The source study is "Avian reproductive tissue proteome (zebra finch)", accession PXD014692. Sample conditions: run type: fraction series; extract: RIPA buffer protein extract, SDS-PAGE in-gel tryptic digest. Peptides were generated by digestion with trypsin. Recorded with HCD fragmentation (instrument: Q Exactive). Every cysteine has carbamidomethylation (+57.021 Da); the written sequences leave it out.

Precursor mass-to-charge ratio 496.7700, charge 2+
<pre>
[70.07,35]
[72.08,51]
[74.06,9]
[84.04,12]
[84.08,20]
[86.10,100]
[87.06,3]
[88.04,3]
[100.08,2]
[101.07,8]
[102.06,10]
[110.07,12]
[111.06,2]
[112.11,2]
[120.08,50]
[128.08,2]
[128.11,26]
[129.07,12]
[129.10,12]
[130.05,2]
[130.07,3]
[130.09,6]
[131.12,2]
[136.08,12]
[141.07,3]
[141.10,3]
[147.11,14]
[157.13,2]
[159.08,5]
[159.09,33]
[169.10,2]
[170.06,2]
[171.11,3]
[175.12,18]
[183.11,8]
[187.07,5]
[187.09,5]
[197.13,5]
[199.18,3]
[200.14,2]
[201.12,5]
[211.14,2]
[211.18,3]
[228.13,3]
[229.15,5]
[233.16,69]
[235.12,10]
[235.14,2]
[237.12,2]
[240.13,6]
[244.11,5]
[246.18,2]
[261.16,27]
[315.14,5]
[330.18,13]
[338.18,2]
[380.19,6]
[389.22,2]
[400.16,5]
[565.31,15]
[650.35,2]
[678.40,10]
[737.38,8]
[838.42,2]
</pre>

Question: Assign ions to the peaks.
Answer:
  175.12 y1 +R
  338.18 y2 +Y
  565.31 y4 +NL
  678.40 y5 +L
  129.07 b2 +AG
  315.14 b3 +W
  111.06 b2-H2O
  101.07 a2
  86.10 imm(L/I)
  87.06 imm(N)
  136.08 imm(Y)
  159.09 imm(W)

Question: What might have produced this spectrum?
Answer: AGWLNLYR
Reliability: high
Not ruled out: nothing close

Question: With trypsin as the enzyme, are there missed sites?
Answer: Zero.